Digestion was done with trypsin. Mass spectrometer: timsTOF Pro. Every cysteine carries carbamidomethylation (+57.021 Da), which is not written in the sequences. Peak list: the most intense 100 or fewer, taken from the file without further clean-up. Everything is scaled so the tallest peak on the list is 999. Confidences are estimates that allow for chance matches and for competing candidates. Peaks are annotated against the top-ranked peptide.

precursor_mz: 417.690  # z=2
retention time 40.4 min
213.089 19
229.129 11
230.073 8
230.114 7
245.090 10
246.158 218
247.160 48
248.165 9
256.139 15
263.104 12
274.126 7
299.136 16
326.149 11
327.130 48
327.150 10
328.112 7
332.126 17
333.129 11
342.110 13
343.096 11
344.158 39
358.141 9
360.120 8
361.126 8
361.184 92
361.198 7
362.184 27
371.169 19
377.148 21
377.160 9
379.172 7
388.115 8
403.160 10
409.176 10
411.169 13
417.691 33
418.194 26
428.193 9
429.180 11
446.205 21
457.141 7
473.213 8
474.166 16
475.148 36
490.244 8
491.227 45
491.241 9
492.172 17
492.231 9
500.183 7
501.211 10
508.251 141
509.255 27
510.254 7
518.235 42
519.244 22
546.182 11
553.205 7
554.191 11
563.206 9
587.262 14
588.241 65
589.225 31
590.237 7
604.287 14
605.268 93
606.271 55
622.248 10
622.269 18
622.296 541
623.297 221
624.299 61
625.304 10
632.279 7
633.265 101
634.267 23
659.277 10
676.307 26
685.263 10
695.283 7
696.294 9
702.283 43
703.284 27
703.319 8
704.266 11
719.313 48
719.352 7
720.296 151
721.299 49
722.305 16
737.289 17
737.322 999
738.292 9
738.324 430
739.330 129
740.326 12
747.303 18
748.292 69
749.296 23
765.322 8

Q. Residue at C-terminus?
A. Arginine, i.e. R.

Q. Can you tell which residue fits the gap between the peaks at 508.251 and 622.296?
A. Delta = 114.045; match: asparagine (N) (residue mass 114.043).

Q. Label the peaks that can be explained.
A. y2 +AR 246.158, y3 +D 361.184, y4 +F 508.251, y5 +N 622.296, y6 +D 737.322, b2 +PD 213.089, b3 +N 327.130, b5 +FD 589.225, y2-NH3 229.129, y3-NH3 344.158, y4-H2O 490.244, y4-NH3 491.227, y5-H2O 604.287, y5-NH3 605.268, y6-H2O 719.313, y6-NH3 720.296, a3 299.136, precursor-NH3 2+ 409.176, precursor 2+ 417.691, int FD 263.104, int DNF 377.148, int DNFD 492.172, y2 isotope 247.160, y2 2nd isotope 248.165, y3 isotope 362.184, precursor 2+ isotope 418.194, y4-NH3 isotope 492.231, y4 isotope 509.255, y4 2nd isotope 510.254, y5-NH3 isotope 606.271, y5 isotope 623.297, y5 2nd isotope 624.299, y5 3rd isotope 625.304, y6-NH3 isotope 721.299, y6-NH3 2nd isotope 722.305, y6 isotope 738.324, y6 2nd isotope 739.330, y6 3rd isotope 740.326

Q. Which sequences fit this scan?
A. PDNFDAR 0.99

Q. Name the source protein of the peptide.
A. Cathepsin B-like cysteine proteinase (EDS130_LOCUS18350, A0A814LY31, Adineta ricciae), residues 86 to 92.

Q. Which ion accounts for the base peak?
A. It is y6 at m/z 737.322: the last 6 residues (DNFDAR), charge 1+.

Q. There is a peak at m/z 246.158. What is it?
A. Identity of m/z 246.158: y2 - the last 2 residues (AR), charge 1+.